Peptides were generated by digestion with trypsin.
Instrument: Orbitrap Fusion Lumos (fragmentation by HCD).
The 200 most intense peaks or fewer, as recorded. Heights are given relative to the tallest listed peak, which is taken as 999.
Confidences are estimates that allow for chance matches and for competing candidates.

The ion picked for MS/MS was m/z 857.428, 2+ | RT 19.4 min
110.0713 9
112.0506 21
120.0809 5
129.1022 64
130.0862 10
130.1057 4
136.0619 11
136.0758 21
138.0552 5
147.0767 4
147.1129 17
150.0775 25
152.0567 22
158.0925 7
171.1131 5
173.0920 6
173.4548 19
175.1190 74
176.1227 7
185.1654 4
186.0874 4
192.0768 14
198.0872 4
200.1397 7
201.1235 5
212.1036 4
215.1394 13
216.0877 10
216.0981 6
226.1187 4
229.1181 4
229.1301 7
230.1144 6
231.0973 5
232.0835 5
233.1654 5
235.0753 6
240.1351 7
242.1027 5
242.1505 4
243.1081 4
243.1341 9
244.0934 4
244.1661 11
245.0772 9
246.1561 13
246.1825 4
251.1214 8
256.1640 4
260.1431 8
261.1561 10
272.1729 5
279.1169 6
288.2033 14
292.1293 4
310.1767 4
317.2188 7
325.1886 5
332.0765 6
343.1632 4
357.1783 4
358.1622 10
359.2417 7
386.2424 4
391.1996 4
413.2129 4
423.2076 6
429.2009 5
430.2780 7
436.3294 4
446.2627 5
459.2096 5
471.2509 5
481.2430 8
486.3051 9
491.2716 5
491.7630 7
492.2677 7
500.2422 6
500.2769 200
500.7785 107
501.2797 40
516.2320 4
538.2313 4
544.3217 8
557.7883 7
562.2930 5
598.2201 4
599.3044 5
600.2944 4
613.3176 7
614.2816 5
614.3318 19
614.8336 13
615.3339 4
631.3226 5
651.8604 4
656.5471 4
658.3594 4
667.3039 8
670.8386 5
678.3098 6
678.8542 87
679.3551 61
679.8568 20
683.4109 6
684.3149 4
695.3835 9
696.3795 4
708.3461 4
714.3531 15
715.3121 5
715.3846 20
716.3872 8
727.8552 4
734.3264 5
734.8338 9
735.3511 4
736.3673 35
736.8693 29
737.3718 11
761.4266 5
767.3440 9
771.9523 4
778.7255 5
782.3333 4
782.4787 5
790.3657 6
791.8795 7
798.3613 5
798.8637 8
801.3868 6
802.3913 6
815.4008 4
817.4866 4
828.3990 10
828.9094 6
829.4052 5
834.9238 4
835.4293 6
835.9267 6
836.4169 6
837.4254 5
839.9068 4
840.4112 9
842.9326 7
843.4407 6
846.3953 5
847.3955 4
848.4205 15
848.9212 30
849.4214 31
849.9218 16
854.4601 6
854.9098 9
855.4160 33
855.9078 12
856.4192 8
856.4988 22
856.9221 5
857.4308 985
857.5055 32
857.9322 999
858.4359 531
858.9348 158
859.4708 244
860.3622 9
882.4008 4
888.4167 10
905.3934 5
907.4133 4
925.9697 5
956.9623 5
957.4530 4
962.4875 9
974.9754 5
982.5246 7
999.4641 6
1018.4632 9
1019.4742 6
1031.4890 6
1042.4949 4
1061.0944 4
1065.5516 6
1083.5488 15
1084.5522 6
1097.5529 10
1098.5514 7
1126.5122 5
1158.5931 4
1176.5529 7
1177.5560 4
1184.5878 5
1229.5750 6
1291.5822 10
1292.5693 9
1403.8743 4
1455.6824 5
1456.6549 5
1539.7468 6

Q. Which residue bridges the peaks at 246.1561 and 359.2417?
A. Observed difference: 113.0856. Matching residue: leucine or isoleucine (L/I). Residue mass: 113.0841.

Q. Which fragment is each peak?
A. y1+ +R at 175.1190, y2+ +A at 246.1561, y3+ +I at 359.2417, y5+ +AN at 544.3217, y6+ +N at 658.3594, y7+ +G at 715.3846, y9++ +QR at 500.2769, y10++ +D at 557.7883, y11++ +L at 614.3318, y12++ +E at 678.8542, y13++ +D at 736.3673, b2+ +IE at 243.1341, b3+ +D at 358.1622, b5+ +EL at 600.2944, b6+ +D at 715.3121, b8+ +QR at 999.4641, b8++ at 500.2422, b12++ at 678.3098, b14+ +IA at 1539.7468, y1-NH3+ at 158.0925, y2-NH3+ at 229.1301, y8-NH3+ at 854.4601, y9-NH3+ at 982.5246, y9-NH3++ at 491.7630, y10-NH3+ at 1097.5529, y13-NH3++ at 727.8552, y14-H2O++ at 791.8795, a2+ at 215.1394, precursor-H2O++ at 848.4205, precursor-NH3++ at 848.9212, precursor++ at 857.4308, GNA internal at 243.1081, LDQ internal at 357.1783, NANI internal at 413.2129, y1+ M+1 at 176.1227, y9-NH3++ M+1 at 492.2677, y9++ M+1 at 500.7785, y9++ M+2 at 501.2797, y11++ M+1 at 614.8336, y11++ M+2 at 615.3339, y12++ M+1 at 679.3551, y12++ M+2 at 679.8568, y7+ M+1 at 716.3872, y13++ M+1 at 736.8693, y13++ M+2 at 737.3718, precursor-NH3++ M+1 at 849.4214, precursor-NH3++ M+2 at 849.9218, precursor++ M+1 at 857.9322, precursor++ M+2 at 858.4359, precursor++ M+3 at 858.9348, y10-NH3+ M+1 at 1098.5514

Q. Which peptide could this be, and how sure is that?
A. IEDELDQRGNANIAR, 0.99

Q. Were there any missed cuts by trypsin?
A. missed=1; after R8.

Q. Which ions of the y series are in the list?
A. y1, y2, y3, y5, y6, y7, y9, y10, y11, y12 and y13.